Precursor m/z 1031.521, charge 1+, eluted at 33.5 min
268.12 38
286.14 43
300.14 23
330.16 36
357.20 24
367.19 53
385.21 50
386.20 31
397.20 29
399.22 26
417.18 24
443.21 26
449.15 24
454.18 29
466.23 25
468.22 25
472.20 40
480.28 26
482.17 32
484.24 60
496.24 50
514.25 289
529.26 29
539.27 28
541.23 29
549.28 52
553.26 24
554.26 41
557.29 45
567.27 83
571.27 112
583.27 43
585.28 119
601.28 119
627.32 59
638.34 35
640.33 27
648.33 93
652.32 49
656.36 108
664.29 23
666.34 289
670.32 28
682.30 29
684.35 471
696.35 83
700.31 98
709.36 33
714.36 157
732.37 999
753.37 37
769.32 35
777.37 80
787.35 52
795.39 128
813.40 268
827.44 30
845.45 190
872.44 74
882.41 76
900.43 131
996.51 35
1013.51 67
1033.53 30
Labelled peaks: [(732.37, "y7"), (845.45, "y8"), (484.24, "b5"), (585.28, "b6"), (684.35, "b7"), (813.40, "b8"), (900.43, "b9"), (330.16, "y3-H2O"), (714.36, "y7-H2O"), (827.44, "y8-H2O"), (466.23, "b5-H2O"), (567.27, "b6-H2O"), (666.34, "b7-H2O"), (795.39, "b8-H2O"), (882.41, "b9-H2O"), (557.29, "a6"), (656.36, "a7"), (872.44, "a9"), (1013.51, "p-H2O"), (268.12, "PST-H2O internal"), (286.14, "PST internal"), (385.21, "PSTV internal"), (399.22, "LPST internal"), (514.25, "PSTVE internal"), (601.28, "PSTVES internal")]
Candidates, best first: {"GELPSTVESL": "99%"}
PTMs: none; Calculated mass: 1030.5183 Da; Share of listed intensity explained: 71%; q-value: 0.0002; Source protein: Cytoskeleton-associated protein 4 (CKAP4, Q07065); Residues: 494-503; Residues the ladder does not order: G1-E2, P4-S5

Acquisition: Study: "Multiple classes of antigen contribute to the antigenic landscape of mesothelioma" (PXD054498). The sample was taken from Homo sapiens. Digestion enzyme: none used. Instrument | Bruker Daltonics timsTOF series.